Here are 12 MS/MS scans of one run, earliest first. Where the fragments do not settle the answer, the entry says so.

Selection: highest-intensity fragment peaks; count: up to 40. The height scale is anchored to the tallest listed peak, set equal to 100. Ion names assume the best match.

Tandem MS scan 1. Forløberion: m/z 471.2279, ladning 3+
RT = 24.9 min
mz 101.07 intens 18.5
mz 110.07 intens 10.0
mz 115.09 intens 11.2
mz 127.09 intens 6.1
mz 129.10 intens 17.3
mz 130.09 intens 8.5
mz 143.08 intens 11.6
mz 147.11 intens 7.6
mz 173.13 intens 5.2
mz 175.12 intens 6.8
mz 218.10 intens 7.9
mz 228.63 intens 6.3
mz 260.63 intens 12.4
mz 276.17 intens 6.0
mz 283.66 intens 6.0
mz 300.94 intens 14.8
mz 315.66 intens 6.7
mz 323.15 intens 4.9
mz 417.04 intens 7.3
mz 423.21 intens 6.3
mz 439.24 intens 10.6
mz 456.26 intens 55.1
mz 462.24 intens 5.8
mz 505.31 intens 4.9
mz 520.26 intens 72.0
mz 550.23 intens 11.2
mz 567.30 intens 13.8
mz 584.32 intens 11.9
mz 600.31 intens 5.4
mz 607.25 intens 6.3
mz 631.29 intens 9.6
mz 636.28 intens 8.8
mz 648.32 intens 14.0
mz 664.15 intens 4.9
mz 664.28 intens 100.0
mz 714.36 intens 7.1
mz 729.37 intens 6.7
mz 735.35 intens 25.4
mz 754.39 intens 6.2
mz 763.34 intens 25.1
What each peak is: {"y1 +R": 175.12, "y2 +T": 276.17, "y3 +M[+15.9949]": 423.21, "y4 +P": 520.26, "y4++": 260.63, "y5 +Q": 648.32, "b3++ +RYD": 218.10, "b4 +D": 550.23, "b5 +G": 607.25, "b6 +G": 664.28, "b7 +V": 763.34, "y4-CH4SO": 456.26, "y4-CH4SO++": 228.63, "y5-CH4SO": 584.32, "y5-NH3": 631.29, "y5-H2O++": 315.66, "a6": 636.28, "a7": 735.35, "imm Q": 101.07}
Top candidate: RYDDGGVQPM[+15.9949]TR with an M+1 precursor (prob. 99%)
Elemental formula: C57H91N19O21S | Intensity explained: 70% | Precursor neutral mass: 1410.662 Da (M+1 peak)

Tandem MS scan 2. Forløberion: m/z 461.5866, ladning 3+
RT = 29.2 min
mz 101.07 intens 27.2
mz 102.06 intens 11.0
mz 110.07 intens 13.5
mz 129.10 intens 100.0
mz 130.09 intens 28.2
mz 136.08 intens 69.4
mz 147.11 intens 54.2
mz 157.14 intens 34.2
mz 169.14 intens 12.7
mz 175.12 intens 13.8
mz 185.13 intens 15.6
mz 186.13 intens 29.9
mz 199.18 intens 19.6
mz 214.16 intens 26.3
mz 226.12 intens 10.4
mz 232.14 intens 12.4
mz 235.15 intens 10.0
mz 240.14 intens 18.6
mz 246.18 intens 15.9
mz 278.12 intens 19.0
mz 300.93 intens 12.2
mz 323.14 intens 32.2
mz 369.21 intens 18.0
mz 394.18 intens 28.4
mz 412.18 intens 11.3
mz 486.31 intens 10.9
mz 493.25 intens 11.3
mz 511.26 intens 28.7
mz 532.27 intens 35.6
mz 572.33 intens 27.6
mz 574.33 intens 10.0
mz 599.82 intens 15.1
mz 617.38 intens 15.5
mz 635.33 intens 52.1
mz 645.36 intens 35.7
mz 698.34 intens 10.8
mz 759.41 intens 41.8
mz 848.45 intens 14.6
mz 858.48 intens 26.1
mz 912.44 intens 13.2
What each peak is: {"y1 +K": 147.11, "y2 +V": 246.18, "y5 +EQA": 574.33, "y6 +A": 645.36, "y7 +N": 759.41, "y8 +V": 858.48, "y11++ +D[-18.0106]DK": 599.82, "y12++ +A": 635.33, "b2 +IA": 185.13, "y1-H2O": 129.10, "y1-NH3": 130.09, "a2": 157.14, "int. AD[-18.0106]DK": 412.18, "imm Q": 101.07, "imm E": 102.06}
Top candidate: IAD[-18.0106]DKVNAEQAVK (prob. 45%); IADD[-18.0106]KVNAEQAVK (prob. 45%)
The doubt is over which residue is modified.
Precursor neutral mass: 1381.738 Da

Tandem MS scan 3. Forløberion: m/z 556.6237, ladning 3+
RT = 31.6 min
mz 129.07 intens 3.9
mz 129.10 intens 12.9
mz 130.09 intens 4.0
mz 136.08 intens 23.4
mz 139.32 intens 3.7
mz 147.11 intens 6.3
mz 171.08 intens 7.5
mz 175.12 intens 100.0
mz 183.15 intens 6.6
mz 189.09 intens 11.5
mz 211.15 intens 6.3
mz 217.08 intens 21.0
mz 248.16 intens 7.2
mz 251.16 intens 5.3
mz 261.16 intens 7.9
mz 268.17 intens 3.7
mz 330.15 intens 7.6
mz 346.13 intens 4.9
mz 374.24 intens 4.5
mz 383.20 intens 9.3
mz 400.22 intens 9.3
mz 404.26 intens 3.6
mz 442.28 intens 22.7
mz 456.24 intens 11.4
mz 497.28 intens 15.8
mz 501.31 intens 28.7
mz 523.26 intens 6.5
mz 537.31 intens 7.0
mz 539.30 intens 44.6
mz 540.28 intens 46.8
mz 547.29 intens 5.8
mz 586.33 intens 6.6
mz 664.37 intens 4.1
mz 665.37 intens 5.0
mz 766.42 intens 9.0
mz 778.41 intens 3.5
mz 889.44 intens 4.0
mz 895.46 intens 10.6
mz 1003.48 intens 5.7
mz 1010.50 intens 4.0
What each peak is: {"y1 +K": 147.11, "y2 +T": 248.16, "y4 +GV": 404.26, "y5 +P": 501.31, "y5++": 251.16, "y6 +Y": 664.37, "y7 +N": 778.41, "b6": 586.33, "b9 +TSD": 889.44, "b10 +N": 1003.48, "y1-H2O": 129.10, "y1-NH3": 130.09, "imm Y": 136.08}
Top candidate: KALTGDTSDNYPGVTK with an M+1 precursor (prob. 90%)
Elemental formula: C71H115N19O27 | Intensity explained: 22% | Protein match: DNA polymerase I (polA, A0ABM9V1V6) | Precursor neutral mass: 1666.849 Da (M+1 peak)

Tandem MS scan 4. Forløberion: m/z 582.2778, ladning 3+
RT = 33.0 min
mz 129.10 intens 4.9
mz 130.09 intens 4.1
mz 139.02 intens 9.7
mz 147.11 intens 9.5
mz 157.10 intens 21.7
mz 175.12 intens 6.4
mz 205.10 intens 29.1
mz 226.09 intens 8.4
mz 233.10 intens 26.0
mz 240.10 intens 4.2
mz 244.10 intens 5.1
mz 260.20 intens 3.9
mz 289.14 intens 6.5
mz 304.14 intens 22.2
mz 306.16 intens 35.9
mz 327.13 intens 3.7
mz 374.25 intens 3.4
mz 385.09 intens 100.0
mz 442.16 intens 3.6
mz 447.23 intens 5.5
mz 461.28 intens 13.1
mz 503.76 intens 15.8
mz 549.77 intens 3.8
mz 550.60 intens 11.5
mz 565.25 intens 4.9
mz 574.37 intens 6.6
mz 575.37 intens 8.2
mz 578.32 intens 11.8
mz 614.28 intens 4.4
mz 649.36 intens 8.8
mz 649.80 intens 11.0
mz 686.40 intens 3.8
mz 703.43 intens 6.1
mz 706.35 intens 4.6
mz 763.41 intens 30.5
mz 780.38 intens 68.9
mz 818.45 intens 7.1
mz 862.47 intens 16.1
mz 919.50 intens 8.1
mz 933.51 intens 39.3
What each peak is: none
Top candidate: no confident match
Precursor neutral mass: 1743.812 Da

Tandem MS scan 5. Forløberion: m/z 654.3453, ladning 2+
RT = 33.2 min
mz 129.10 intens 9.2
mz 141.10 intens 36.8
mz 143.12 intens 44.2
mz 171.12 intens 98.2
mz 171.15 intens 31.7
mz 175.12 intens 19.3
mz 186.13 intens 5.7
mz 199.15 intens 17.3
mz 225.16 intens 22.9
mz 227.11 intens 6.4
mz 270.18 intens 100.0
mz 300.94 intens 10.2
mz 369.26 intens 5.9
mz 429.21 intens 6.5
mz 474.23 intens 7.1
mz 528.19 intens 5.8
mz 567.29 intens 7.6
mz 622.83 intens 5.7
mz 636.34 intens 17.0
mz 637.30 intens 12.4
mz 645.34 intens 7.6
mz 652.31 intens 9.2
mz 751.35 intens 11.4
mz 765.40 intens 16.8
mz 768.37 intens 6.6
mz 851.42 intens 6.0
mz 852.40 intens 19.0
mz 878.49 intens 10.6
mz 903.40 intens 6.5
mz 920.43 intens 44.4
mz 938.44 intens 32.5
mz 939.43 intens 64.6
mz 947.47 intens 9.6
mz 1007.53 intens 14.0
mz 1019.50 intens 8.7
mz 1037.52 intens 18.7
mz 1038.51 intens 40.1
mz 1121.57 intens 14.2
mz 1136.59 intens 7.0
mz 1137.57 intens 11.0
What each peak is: {"y1 +R": 175.12, "y5": 567.29, "y7 +N[-17.0265]S": 751.35, "y8 +T": 852.40, "y9 +S": 939.43, "y10 +V": 1038.51, "y11 +V": 1137.57, "b2 +AV": 171.12, "b3 +V": 270.18, "b4 +V": 369.26, "y6-NH3": 637.30, "b7-H2O": 636.34, "a2": 143.12, "p-H2O++": 645.34, "int. VV-CO": 171.15, "int. VV": 199.15}
Top candidate: AVVVSTN[-17.0265]SGYTAR (prob. 35%)
Precursor neutral mass: 1306.676 Da

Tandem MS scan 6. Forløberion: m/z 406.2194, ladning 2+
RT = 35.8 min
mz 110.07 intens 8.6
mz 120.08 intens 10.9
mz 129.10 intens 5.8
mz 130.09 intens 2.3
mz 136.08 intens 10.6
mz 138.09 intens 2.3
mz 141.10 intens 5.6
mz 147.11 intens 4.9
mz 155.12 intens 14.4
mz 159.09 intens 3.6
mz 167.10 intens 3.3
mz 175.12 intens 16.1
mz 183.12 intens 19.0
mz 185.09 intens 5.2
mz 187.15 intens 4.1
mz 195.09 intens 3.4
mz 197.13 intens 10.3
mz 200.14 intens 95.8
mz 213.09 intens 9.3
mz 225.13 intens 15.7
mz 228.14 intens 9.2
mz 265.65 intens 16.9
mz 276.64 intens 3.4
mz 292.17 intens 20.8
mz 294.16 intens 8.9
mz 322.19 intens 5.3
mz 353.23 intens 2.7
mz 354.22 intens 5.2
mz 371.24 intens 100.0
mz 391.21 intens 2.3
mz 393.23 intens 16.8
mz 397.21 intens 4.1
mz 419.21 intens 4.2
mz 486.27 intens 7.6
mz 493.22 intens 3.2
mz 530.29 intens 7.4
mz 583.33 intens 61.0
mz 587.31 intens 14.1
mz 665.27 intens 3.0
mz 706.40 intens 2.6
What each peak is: {"y1 +R": 175.12, "y2 +F": 322.19, "y3 +A": 393.23, "y4 +H": 530.29, "y4++": 265.65, "y5 +G": 587.31, "y5++": 294.16, "b2 +LQ[-17.0265]": 225.13, "b4 +GH": 419.21, "a2": 197.13, "a4": 391.21, "p-H2O++": 397.21, "imm H": 110.07, "imm F": 120.08}
Top candidate: LQ[-17.0265]GHAFR (prob. 75%)
Precursor neutral mass: 810.424 Da

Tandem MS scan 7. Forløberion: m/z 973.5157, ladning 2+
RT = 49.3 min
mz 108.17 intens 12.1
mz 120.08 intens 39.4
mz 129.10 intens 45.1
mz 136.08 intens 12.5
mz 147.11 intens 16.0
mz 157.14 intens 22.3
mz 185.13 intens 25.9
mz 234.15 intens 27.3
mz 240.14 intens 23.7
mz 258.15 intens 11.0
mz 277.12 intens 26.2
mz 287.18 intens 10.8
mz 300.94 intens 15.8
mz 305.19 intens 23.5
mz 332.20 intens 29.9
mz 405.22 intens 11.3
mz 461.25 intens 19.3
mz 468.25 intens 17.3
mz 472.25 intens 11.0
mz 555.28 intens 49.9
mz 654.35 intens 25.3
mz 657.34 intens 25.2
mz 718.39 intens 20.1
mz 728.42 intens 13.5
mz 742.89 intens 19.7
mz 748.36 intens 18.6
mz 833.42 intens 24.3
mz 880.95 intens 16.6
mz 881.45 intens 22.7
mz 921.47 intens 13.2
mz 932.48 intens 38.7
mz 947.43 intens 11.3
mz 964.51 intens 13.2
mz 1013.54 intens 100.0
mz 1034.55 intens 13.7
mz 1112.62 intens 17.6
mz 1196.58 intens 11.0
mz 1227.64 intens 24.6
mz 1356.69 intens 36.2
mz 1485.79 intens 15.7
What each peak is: {"y1 +K": 147.11, "y2 +S": 234.15, "y3 +A": 305.19, "y4 +Y": 468.25, "y5 +S": 555.28, "y6 +V": 654.35, "y9 +PYV": 1013.54, "y10 +V": 1112.62, "y11 +D": 1227.64, "y12 +E": 1356.69, "y13++ +K": 742.89, "y15++ +FE": 880.95, "b2 +AI": 185.13, "b3 +F": 332.20, "b4 +E": 461.25, "b6 +KE": 718.39, "b7 +D": 833.42, "b8 +V": 932.48, "y1-H2O": 129.10, "y3-H2O": 287.18, "a2": 157.14, "int. EK-H2O": 240.14, "int. EK": 258.15, "int. FE": 277.12, "int. FEK": 405.22, "int. KEDV": 472.25, "imm F": 120.08, "imm Y": 136.08, "y15++ isotope": 881.45}
Top candidate: AIFEKEDVPYVVSYASK with an M+1 precursor (prob. 99%)
Elemental formula: C91H137N19O28 | Intensity explained: 82% | Protein match: Diaminopimelate decarboxylase (lysA, A0ABP2B7P8) | Precursor neutral mass: 1945.017 Da (M+1 peak)

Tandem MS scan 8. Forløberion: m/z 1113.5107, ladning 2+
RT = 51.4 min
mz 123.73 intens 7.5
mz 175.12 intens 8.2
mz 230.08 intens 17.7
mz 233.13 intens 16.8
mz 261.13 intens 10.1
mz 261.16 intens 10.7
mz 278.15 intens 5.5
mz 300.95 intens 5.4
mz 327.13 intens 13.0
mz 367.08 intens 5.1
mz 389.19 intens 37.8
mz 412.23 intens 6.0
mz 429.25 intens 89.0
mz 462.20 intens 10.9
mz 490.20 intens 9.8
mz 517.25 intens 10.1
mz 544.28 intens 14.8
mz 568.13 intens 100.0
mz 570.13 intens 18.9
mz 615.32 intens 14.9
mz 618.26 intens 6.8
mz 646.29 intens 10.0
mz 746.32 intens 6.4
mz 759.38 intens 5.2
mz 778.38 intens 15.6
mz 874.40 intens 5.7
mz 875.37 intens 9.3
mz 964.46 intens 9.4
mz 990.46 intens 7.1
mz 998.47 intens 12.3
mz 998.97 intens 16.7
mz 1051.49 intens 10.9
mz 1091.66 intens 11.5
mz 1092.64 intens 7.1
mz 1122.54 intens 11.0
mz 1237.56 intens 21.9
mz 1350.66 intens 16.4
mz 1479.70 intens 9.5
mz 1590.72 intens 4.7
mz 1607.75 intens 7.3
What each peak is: {"y2 +NK": 261.16, "y4 +PA": 429.25, "y5 +D": 544.28, "y6 +A": 615.32, "y7 +Y": 778.38, "y8 +W": 964.46, "y9 +S": 1051.49, "y10 +A": 1122.54, "y11 +D": 1237.56, "y12 +I": 1350.66, "y13 +E": 1479.70, "y14 +Q": 1607.75, "y17++ +PYQ": 998.47, "b2 +DN": 230.08, "b3 +P": 327.13, "b4 +Y": 490.20, "b5 +Q": 618.26, "b6 +Q": 746.32, "b7 +E": 875.37, "y4-NH3": 412.23, "y9-H2O++": 517.25, "y14-NH3": 1590.72, "a4": 462.20, "int. PY-CO": 233.13, "int. PY": 261.13, "int. PYQ": 389.19, "int. PYQQE": 646.29, "int. PYQQEI": 759.38, "y17++ isotope": 998.97}
Top candidate: DNPYQQEIDASWYADPANK with an M+1 precursor (prob. 99%)
Elemental formula: C98H137N25O35 | Intensity explained: 70% | Precursor neutral mass: 2225.007 Da (M+1 peak)

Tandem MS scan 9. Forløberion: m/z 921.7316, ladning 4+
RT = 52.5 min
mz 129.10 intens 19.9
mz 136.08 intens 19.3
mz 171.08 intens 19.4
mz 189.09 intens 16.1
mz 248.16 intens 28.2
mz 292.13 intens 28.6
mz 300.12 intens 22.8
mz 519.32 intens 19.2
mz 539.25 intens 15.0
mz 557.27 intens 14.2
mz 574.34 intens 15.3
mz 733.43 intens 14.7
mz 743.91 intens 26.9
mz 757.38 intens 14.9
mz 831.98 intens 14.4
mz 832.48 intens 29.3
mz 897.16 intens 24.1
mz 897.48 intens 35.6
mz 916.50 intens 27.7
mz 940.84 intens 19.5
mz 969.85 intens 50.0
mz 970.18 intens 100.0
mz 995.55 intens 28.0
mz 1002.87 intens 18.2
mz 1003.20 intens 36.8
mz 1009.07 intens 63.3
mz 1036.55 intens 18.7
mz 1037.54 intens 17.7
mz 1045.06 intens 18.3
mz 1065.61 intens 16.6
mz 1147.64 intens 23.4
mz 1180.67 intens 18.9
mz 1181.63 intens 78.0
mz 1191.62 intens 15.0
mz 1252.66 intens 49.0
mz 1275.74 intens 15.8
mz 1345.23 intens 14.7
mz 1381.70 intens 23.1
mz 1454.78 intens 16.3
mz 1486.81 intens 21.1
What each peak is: {"y2 +TK": 248.16, "y5 +ATV": 519.32, "y16++": 831.98, "y19++ +PEK": 1009.07, "y20++ +L": 1065.61, "y25++": 1345.23, "y26+++ +M": 940.84, "y27+++ +S": 969.85, "y28+++ +V": 1002.87, "y29+++ +T": 1036.55, "b2 +ST": 189.09, "y1-H2O": 129.10, "b2-H2O": 171.08, "b3-H2O": 300.12, "b6-H2O": 557.27, "b8-H2O": 757.38, "y16++ isotope": 832.48, "y27+++ isotope": 970.18, "y28+++ isotope": 1003.20}
Top candidate: STESGLTVSMN[+0.9840]DVTELPEKPAILADAHQQVATVTK with an M+2 precursor (prob. 80%); STESGLTVSMNDVTELPEKPAILADAHQQVATVTK with an M+3 precursor (prob. 10%)
Deamidation and a 13C precursor both add about 1 Da.
Protein match: DNA-directed RNA polymerase subunit beta' (rpoC, A0A9Q3SUC4) | Precursor neutral mass: 3682.897 Da (M+2 peak)

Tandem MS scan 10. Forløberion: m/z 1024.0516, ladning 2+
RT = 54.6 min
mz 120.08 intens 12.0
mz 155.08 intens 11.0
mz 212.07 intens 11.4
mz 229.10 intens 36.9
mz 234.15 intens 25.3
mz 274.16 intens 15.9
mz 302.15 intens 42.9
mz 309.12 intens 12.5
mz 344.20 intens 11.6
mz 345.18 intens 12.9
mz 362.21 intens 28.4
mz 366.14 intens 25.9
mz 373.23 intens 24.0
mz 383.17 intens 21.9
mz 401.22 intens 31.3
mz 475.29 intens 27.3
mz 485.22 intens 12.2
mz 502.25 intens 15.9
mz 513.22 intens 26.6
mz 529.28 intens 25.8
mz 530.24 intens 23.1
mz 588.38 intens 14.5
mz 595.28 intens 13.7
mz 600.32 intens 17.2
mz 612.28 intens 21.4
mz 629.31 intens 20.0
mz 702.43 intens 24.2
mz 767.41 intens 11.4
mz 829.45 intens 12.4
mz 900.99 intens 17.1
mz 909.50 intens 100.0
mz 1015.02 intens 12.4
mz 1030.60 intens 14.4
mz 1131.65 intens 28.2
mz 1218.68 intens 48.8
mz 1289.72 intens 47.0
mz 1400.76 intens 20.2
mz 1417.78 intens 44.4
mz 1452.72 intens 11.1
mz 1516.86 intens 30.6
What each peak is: {"y2 +SK": 234.15, "y3 +Q": 362.21, "y4 +L": 475.29, "y5 +L": 588.38, "y6 +N": 702.43, "y9 +NTL": 1030.60, "y10 +T": 1131.65, "y11 +S": 1218.68, "y12 +A": 1289.72, "y13 +Q": 1417.78, "y14 +V": 1516.86, "y17++ +PGF": 909.50, "b2 +NN": 229.10, "b4 +PG": 383.17, "b6 +FV": 629.31, "y3-H2O": 344.20, "y3-NH3": 345.18, "y13-NH3": 1400.76, "y17-NH3++": 900.99, "b2-NH3": 212.07, "b3-NH3": 309.12, "b4-NH3": 366.14, "b5-NH3": 513.22, "b6-NH3": 612.28, "int. PG": 155.08, "int. PGF": 302.15, "int. PGFV": 401.22, "int. PGFVQ": 529.28, "int. PGFVQA": 600.32, "imm F": 120.08}
Top candidate: NNPGFVQASTNTLNLLQSK with an M+1 precursor (prob. 99%)
Elemental formula: C88H144N26O30 | Intensity explained: 84% | Protein match: Extracellular solute-binding protein (C122C_0553, A0A9Q3XTF9) | Precursor neutral mass: 2046.089 Da (M+1 peak)

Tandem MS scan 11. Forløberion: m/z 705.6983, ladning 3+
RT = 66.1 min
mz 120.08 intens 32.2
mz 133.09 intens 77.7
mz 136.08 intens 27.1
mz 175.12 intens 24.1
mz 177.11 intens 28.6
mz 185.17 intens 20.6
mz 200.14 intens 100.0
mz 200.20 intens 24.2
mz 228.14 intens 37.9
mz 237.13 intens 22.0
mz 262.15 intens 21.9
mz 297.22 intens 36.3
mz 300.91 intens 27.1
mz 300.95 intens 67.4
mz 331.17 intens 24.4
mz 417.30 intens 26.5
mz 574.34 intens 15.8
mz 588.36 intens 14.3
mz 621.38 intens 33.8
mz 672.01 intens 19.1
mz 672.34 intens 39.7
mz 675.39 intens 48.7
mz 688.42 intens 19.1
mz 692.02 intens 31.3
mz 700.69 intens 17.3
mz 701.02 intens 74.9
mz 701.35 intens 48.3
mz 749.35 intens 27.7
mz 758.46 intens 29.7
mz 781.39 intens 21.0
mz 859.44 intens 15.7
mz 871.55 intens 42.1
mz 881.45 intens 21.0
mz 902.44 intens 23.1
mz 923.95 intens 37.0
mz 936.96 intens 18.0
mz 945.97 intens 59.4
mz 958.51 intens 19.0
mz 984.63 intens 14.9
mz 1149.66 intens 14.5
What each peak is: {"y1 +R": 175.12, "y2 +S": 262.15, "y5 +QIA": 574.34, "y6 +T": 675.39, "b4": 331.17, "imm Y": 136.08}
Top candidate: STAALLGTDAYDLM[+15.9949]TQIASR with an M+1 precursor (prob. 75%)
Precursor neutral mass: 2114.073 Da (M+1 peak)

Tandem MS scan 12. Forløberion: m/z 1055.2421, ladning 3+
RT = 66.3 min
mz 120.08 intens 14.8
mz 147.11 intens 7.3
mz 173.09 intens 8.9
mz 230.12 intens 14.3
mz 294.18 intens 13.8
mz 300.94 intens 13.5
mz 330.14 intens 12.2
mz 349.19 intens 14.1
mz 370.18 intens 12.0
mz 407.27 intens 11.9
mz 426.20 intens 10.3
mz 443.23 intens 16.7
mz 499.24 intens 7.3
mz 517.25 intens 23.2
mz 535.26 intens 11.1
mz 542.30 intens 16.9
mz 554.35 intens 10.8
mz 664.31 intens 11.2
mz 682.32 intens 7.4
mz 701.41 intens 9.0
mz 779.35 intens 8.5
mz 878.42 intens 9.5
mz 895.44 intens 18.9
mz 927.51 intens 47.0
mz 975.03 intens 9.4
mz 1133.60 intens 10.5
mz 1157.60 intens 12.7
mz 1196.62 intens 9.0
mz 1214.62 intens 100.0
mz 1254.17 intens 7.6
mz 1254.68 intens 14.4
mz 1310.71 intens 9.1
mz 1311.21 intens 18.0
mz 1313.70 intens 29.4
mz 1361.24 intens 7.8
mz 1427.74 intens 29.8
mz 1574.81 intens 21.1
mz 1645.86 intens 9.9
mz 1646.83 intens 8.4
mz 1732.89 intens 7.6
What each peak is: {"y1 +K": 147.11, "y16++": 975.03, "y21++": 1254.17, "b4": 330.14, "b5 +L": 443.23, "b6 +V": 542.30, "b13": 1310.71, "b5-NH3": 426.20, "b12-NH3": 1196.62, "b17-NH3": 1732.89, "imm F": 120.08, "y21++ isotope": 1254.68}
Top candidate: SGGQLVILETSQPDNPLVKPFWQLYFGK with an M+2 precursor (prob. 55%); SGGQLVILETSQ[+0.9840]PDNPLVKPFWQLYFGK with an M+1 precursor (prob. 30%)
Deamidation and a 13C precursor both add about 1 Da.
Precursor neutral mass: 3162.704 Da (M+2 peak)

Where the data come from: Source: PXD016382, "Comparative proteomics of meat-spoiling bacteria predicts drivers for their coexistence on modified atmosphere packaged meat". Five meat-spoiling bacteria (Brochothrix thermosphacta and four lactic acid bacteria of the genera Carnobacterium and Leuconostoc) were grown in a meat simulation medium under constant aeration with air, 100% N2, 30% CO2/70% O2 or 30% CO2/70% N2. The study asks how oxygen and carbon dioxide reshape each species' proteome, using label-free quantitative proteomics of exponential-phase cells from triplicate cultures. The enzyme used for digestion was trypsin. Precursors were fragmented using HCD; instrument: Q Exactive HF-X.